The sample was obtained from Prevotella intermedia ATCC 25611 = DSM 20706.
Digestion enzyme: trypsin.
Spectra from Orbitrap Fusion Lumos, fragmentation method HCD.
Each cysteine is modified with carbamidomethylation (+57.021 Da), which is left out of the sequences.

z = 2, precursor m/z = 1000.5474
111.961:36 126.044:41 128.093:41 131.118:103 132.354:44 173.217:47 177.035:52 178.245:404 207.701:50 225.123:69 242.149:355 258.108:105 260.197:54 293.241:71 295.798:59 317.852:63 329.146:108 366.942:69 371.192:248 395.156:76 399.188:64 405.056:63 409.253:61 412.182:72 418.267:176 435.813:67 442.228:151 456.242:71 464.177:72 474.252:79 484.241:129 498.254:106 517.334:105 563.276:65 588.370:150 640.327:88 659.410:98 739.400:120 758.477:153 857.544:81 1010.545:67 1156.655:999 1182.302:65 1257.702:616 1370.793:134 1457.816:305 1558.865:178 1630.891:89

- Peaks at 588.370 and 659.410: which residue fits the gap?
  The step is 71.040; alanine (A) has residue mass 71.037 and matches it.

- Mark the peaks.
  1156.66: y12, 1257.70: y13, 242.15: b2, 1457.82: y15, 371.19: b3, 1558.87: y16, 418.27: y4, 758.48: y8, 442.23: b4, 588.37: y6, 1370.79: y14, 329.15: internal QEA, 498.25: internal PSDVV, 517.33: y5, 258.11: internal QE, 659.41: y7, 857.54: y9, 225.12: b2-NH3, 399.19: internal PSDV, 260.20: y2

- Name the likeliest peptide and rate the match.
  IQEATSLTPSDVVAAVSALK
Estimated probability: 0.99
Could also be: none

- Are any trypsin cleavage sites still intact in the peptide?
  None.

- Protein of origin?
  Viral histone-like protein (CTI16_06690, A0A1P8JJX2), residues 39 to 58; the same sequence is also encoded elsewhere (other genes: 3).

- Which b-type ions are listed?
  b2, b3 and b4.

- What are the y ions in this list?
  y2, y4, y5, y6, y7, y8, y9, y12, y13, y14, y15 and y16.